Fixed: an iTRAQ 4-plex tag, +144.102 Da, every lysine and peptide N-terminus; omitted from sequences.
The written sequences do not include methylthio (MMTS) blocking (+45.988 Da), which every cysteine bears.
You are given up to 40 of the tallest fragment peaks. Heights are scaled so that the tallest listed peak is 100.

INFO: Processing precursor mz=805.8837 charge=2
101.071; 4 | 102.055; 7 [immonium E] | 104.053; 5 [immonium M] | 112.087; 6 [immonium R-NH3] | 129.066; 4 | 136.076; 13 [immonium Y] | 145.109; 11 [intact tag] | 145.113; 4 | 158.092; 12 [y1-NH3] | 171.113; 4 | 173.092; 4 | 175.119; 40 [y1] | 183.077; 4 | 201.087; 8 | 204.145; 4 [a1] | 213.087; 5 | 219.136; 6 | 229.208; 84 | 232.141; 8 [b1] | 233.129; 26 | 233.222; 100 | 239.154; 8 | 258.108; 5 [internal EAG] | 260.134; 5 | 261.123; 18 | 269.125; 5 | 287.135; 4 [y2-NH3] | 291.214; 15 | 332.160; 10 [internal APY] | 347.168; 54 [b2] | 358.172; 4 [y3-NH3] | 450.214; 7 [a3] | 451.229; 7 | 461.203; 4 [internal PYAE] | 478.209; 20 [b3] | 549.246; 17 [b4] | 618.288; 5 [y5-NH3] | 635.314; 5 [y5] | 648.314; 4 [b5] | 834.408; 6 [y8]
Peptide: SDMAVEAGAPYAER [very strong]
Mass error: +0.0 ppm | Share of listed intensity explained: 45% | Source protein: Immunoglobulin superfamily member 8 (Igsf8, Q8R366) | Residues: 222-235 | Taxon: Mus musculus | Measured neutral mass: 1609.753 Da | Order not shown by the fragments: A7-A9, P10-E13

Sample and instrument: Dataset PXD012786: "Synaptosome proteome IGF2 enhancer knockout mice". Biological source: Mus musculus. Experimental condition: strain: 129S1 background; material: striatal synaptosomes; itraq channels: wild type and Igf2 enhancer knockout striatum pools. Digest: trypsin. Data acquired on Q Exactive.